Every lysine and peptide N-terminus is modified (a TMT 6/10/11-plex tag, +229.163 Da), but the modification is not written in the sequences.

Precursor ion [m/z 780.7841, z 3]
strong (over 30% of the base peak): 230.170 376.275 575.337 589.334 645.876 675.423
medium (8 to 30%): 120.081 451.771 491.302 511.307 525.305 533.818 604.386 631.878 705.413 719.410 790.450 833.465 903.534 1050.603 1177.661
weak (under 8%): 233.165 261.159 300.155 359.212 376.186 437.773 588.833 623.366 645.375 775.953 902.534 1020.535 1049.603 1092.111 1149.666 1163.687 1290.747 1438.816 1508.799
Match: EKGEFQLFLDALDK (99%)
Formula: C100[13C]12H177N20[15N]3O30
Calculated mass: 2339.3345 Da
Bonds covered: 11 of 13
Order not fixed by the main ion series: K2-E4
Marked peaks: 589.334 is b(6)(2+); 645.876 is b(7)(2+); 376.275 is y(1); 230.170 is whole tag; 675.423 is y(4); 790.450 is y(5); 491.302 is y(2); 451.771 is b(4)(2+); 903.534 is y(6); 833.465 is b(10)(2+); 719.410 is b(8)(2+); 604.386 is y(3); 525.305 is b(5)(2+); 1050.603 is y(7); 120.081 is imm. F; 1177.661 is b(6); 902.534 is b(4); 1049.603 is b(5); 233.165 is internal LF-CO; 1290.747 is b(7); 1163.687 is y(8); 359.212 is b(1); 775.953 is b(9)(2+); 261.159 is internal LF; 300.155 is internal LDA; 1149.666 is a(6); 376.186 is internal FLD; 1438.816 is y(10)

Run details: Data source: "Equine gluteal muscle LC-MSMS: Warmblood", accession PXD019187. Sampled organism(s): Equus caballus. Proteins were subjected to digestion with trypsin. Instrument = Q Exactive HF.